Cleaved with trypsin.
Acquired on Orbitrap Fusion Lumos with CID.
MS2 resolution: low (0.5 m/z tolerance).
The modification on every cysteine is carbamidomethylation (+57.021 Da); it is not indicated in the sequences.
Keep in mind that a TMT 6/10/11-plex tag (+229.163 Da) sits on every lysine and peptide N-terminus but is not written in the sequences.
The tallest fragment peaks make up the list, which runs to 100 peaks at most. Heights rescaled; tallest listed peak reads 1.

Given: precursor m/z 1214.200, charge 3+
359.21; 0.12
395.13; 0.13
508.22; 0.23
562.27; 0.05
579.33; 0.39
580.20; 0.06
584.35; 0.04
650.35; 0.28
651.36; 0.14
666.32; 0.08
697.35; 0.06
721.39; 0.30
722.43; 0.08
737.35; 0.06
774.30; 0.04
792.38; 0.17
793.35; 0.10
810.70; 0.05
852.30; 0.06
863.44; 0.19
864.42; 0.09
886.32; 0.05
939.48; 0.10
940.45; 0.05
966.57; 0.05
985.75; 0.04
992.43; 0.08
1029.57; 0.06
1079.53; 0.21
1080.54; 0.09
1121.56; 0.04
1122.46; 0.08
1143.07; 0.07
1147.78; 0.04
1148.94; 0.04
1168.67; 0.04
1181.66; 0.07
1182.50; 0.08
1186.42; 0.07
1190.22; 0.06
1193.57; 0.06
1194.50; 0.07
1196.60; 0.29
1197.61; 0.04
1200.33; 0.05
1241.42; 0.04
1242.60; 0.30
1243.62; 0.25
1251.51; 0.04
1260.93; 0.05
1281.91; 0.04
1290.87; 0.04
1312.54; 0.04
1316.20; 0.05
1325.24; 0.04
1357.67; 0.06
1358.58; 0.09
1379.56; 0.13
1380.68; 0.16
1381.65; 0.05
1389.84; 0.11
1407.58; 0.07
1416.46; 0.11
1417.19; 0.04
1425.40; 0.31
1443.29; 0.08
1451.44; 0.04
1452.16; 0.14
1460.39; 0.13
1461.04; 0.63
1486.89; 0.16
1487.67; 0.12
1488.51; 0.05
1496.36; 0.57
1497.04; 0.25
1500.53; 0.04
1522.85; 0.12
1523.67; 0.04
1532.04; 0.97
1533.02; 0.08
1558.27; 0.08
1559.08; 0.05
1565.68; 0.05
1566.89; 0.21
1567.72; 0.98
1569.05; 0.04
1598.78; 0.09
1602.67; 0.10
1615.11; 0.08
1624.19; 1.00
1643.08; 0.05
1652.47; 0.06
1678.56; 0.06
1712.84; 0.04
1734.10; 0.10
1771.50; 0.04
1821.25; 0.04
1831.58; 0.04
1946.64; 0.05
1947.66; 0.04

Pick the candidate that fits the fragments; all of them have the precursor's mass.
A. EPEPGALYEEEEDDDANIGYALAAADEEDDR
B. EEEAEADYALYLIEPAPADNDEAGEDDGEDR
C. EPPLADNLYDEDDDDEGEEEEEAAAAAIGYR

Option: C; peptide: EPPLADNLYDEDDDDEGEEEEEAAAAAIGYR.

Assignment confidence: secure, 99%
Peak identities:
b28++ 1624.19
b26++ 1532.04
b24++ 1461.04
b25++ 1496.36
y5 579.33
b23++ 1425.40
y7 721.39
b9 1242.60
y6 650.35
b9 isotope 1243.62
y4 508.22
b8 1079.53
y9 863.44
y8 792.38
b22-H2O++ 1380.68
y6 isotope 651.36
y3 395.13
y13 1379.56
b1 359.21
b26-H2O++ 1522.85
b22++ 1389.84
b30++ 1734.10
y8 isotope 793.35
b8 isotope 1080.54
y9 isotope 864.42
y7 isotope 722.43
b4 666.32
b18-H2O++ 1122.46
b27-H2O++ 1558.27
y10 992.43
y5 isotope 580.20
b6 852.30
b10 1357.67
b16-H2O++ 1029.57
b5 737.35
b15 1946.64
b7 966.57
y15 1565.68
y5-NH3 562.27
y11 1121.56
b20-H2O++ 1251.51
b15 isotope 1947.66
b21++ 1325.24